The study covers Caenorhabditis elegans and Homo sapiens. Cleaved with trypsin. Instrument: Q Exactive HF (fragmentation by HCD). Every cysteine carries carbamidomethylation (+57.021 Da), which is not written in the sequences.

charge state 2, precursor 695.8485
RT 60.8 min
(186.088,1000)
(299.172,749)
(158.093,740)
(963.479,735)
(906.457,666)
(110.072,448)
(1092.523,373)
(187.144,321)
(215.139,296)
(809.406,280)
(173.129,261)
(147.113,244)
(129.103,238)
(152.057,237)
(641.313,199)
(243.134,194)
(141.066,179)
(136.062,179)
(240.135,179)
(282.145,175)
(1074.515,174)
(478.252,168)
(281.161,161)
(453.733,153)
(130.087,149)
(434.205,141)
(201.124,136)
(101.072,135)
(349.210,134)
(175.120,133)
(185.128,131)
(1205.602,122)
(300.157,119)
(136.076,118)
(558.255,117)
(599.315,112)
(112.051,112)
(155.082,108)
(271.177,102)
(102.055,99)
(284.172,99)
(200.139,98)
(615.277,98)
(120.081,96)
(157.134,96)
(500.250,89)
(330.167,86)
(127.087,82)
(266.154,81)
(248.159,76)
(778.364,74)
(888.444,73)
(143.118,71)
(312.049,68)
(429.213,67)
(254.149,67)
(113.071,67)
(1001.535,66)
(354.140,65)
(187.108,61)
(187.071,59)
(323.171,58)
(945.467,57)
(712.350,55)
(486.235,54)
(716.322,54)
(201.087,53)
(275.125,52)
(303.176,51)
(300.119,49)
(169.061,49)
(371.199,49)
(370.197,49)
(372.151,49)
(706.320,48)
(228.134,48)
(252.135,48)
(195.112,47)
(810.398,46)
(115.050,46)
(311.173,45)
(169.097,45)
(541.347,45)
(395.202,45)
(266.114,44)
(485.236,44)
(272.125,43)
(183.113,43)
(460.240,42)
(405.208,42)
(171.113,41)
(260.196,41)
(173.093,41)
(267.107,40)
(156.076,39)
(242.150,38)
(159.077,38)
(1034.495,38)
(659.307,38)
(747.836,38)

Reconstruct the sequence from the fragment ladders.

The precursor sits at m/z 695.8485 with charge 2+, so the neutral mass is 1389.682 Da.

y ladder, read from the C-terminal end, beginning with water plus a proton (19.018):
y1 147.113: +128.095 = K
y2 248.159: +101.046 = T
y3 349.210: +101.051 = T
y4 478.252: +129.042 = E
y5 641.313: +163.061 = Y
y6 712.350: +71.037 = A
y7 809.406: +97.056 = P
y8 906.457: +97.051 = P
y9 963.479: +57.022 = G
y10 1092.523: +129.044 = E
y11 1205.602: +113.079 = L/I
Beyond the last y ion, up to the whole peptide (MH+): 185.09 = a gap that may be A + N, or G + Q (this step gives no order)

b ladder, read from the N-terminal end, beginning with a proton (1.007):
b2 186.088: +185.081 = a gap that may be A + N, or G + Q (this step gives no order)
b3 299.172: +113.084 = L/I
b ion 485.236: +186.064 = a gap that may be W, or A + D, or E + G (this step gives no order)

The steps fix <185.081>LEGPPAYETTK, where a mass stands for residues that they leave open. L is written for L/I.

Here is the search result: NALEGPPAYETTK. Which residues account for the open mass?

185.081 Da is NA, whose residues add up to 185.080.
Total: 1389.678 Da calculated, 1389.682 Da from the precursor.

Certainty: high, 99%
Peak identities: 147.113 is y1, 248.159 is y2, 349.210 is y3, 478.252 is y4, 641.313 is y5, 712.350 is y6, 809.406 is y7, 405.208 is y7++, 906.457 is y8, 453.733 is y8++, 963.479 is y9, 1092.523 is y10, 1205.602 is y11, 186.088 is b2, 299.172 is b3, 485.236 is b5, 129.103 is y1-H2O, 130.087 is y1-NH3, 460.240 is y4-H2O, 888.444 is y8-H2O, 945.467 is y9-H2O, 1074.515 is y10-H2O, 169.061 is b2-NH3, 281.161 is b3-H2O, 282.145 is b3-NH3, 158.093 is a2, 271.177 is a3, 127.087 is internal GP-CO, 155.082 is internal GP, 157.134 is internal AL-CO, 159.077 is internal EG-CO, 169.097 is internal PA, 185.128 is internal AL, 187.071 is internal EG, 195.112 is internal PP, 215.139 is internal LE-CO, 243.134 is internal LE, 252.135 is internal GPP, 300.157 is internal LEG, 323.171 is internal GPPA, 429.213 is internal PPAY, 558.255 is internal PPAYE, 659.307 is internal PPAYET, 102.055 is imm. E, 136.076 is imm. Y